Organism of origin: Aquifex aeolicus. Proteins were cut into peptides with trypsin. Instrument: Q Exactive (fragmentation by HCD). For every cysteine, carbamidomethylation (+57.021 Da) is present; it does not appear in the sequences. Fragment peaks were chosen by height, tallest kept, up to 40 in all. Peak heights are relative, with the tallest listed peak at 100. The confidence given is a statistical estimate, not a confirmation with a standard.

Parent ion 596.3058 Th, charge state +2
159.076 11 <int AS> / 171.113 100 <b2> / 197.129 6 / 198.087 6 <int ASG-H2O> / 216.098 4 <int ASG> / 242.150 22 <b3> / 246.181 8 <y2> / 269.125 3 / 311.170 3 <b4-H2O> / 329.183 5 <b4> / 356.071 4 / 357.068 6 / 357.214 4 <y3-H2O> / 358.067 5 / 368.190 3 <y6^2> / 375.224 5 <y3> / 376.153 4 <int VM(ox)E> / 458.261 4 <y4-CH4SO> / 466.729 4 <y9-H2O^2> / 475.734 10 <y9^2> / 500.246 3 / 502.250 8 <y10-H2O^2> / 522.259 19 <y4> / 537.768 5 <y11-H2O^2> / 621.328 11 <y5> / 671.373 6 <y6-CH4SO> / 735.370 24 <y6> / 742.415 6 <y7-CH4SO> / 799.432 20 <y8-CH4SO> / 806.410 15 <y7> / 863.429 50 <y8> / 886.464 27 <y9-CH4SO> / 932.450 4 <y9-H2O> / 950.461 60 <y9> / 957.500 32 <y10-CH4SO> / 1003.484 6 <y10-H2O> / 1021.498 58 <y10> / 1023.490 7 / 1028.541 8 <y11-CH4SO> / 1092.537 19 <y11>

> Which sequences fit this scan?
VAASGANVM(ox)EVK
Estimated probability: 0.99
Lower-ranked matches: -

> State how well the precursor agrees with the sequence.
Theoretical m/z 596.3055; mass error +0.4 ppm.